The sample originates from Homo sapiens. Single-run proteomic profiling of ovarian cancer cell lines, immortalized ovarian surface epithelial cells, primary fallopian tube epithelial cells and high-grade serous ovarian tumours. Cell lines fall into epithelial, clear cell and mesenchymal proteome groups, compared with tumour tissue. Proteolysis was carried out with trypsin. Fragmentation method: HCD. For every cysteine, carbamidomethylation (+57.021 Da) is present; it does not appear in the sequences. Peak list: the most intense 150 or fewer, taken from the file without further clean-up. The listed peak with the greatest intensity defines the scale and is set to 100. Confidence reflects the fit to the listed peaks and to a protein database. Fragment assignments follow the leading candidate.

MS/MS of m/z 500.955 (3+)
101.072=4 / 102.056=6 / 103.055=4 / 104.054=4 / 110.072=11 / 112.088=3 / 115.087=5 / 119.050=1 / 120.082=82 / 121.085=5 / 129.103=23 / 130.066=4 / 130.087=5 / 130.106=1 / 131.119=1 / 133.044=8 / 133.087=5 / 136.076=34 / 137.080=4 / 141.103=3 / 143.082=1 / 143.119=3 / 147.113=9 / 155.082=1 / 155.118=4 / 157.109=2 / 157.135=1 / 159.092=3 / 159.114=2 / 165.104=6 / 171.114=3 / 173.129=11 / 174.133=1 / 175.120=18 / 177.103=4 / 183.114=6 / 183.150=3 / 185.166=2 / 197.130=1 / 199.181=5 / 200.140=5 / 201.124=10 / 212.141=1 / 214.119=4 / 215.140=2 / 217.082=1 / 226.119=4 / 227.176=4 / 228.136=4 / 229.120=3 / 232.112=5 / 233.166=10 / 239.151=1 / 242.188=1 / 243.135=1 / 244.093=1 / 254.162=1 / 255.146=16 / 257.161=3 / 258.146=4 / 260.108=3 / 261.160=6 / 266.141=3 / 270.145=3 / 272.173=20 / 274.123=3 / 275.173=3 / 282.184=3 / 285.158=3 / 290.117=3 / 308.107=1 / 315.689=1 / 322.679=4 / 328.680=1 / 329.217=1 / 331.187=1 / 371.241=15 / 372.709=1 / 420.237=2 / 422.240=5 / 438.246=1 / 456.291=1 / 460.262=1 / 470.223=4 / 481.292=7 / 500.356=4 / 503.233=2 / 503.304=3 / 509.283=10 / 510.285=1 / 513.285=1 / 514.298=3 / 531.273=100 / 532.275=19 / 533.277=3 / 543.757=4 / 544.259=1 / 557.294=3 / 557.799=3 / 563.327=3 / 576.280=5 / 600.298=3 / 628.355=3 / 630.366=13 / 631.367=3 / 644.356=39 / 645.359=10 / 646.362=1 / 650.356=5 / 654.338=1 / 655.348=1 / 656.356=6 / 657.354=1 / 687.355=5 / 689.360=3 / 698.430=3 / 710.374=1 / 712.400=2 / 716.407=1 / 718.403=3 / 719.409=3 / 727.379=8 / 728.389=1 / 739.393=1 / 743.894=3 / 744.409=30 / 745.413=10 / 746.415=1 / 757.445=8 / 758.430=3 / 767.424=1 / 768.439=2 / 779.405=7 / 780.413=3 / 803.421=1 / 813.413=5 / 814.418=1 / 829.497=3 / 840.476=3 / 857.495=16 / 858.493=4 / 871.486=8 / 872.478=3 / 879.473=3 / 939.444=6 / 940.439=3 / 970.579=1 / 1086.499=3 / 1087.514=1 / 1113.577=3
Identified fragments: y1 +R at 175.120, y2 +P at 272.173, y3 +V at 371.241, y4 +C at 531.273, y4++ at 266.141, y5 +L at 644.356, y5++ at 322.679, y6 +L at 757.445, y7 +N at 871.486, b2 +KL at 242.188, b3 +S at 329.217, b4 +M at 460.262, b6 +AV at 630.366, b6++ at 315.689, b7 +N at 744.409, b7++ at 372.709, b8 +L at 857.495, b9 +L at 970.579, y1-H2O at 157.109, y2-H2O at 254.162, y2-NH3 at 255.146, b5-H2O at 513.285, b7-NH3 at 727.379, b8-NH3 at 840.476, b10-NH3 at 1113.577, b10-NH3++ at 557.294, a8 at 829.497, internal AV-CO at 143.119, internal AV at 171.114, internal LS-CO at 173.129, internal LS-H2O at 183.114, internal VP at 197.130, internal LL-CO at 199.181, internal NL-CO at 200.140, internal LS at 201.124, internal VN at 214.119, internal LL at 227.176, internal NL at 228.136, internal CV-CO at 232.112, internal CV at 260.108, internal LC at 274.123, internal AVN at 285.158, internal SMA at 290.117, imm(M) at 104.054, imm(R-NH3) at 112.088, imm(C(cam)) at 133.044, internal LS-CO isotope at 174.133, y4 isotope at 532.275, y4 2nd isotope at 533.277, b10-NH3++ isotope at 557.799, b6 isotope at 631.367, y5 isotope at 645.359, y5 2nd isotope at 646.362, b7-NH3 isotope at 728.389, b7 isotope at 745.413, b7 2nd isotope at 746.415, b8 isotope at 858.493
Sequences that fit:
1. KLSMAVNLLCVPR [99%]
Modifications: only the fixed ones
Molecular formula: C65H117N19O17S2
Calculated mass: 1499.8316 Da
Matched intensity: 52%
Source protein: Ras-interacting protein 1 (RASIP1, Q5U651)
Taxon: Homo sapiens
Neutral mass: 1499.843 Da
Residues whose order the peaks leave open: K1-L2, A5-V6